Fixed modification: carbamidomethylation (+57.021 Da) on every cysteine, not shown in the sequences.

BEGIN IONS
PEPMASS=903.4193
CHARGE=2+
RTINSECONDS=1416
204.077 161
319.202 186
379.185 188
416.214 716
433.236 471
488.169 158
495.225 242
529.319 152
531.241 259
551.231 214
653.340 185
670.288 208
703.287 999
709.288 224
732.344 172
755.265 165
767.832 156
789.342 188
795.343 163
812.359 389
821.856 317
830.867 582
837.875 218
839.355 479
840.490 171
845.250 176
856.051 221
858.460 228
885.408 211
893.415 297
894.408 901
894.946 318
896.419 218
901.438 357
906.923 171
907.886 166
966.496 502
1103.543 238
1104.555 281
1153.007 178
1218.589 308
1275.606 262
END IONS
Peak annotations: [(319.20, "y3 +TAK"), (433.24, "y4 +N"), (966.50, "y9"), (1103.54, "y10 +H"), (1218.59, "y11 +D"), (1275.61, "y12 +G"), (839.36, "y16++"), (416.21, "b4"), (531.24, "b5 +D"), (703.29, "b7 +GD"), (830.87, "y16-NH3++"), (821.86, "b16-NH3++"), (894.41, "parent-H2O++"), (1104.56, "y10 13C")]
Call: KTAN[+0.9840]DGDHGSEFLNTAK, probability 95%
Modifications: deamidation on N4 | Elemental formula: C75H116N22O30 | Theoretical neutral mass: 1804.8228 Da | Explained intensity: 52% | Backbone bonds with an ion: 8 of 16 | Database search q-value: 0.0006 | Precursor neutral mass: 1804.824 Da

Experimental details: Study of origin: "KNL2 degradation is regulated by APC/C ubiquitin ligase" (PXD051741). Taxon: Arabidopsis thaliana. The sample: extract: IgG bead affinity purification, in-gel tryptic digest. Proteins were proteolysed with trypsin. The instrument used was maXis.